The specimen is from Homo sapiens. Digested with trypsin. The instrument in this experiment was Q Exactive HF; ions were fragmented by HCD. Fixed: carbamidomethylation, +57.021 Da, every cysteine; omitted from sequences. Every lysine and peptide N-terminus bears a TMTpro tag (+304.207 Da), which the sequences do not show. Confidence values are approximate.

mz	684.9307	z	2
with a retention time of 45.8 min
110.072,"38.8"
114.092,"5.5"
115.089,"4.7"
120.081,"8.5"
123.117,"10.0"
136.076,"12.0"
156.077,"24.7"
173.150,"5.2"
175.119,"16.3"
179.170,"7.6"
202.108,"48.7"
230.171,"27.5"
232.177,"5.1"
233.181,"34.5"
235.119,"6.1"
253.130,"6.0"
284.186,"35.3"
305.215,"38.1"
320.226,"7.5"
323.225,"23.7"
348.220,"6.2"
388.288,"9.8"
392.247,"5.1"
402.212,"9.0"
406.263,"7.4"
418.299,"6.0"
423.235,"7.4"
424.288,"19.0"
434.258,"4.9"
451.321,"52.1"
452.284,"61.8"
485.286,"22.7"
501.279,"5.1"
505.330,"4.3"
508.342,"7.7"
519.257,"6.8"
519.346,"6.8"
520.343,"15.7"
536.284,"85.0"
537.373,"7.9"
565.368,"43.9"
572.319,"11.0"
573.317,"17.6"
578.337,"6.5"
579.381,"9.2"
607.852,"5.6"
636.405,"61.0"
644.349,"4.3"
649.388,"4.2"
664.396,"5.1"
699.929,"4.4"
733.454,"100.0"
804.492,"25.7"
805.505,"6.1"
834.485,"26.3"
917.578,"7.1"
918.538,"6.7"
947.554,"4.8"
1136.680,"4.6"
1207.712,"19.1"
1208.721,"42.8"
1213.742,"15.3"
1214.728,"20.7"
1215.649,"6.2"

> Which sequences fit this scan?
- FIAPGQK | 99%

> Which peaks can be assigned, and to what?
imm F	120.081
cleaved tag	305.215
a1	424.288
y1	451.321
b1	452.284
a2	537.373
b2	565.368
y2	579.381
b3	636.405
b4	733.454
y5	804.492
y6	917.578
b6	918.538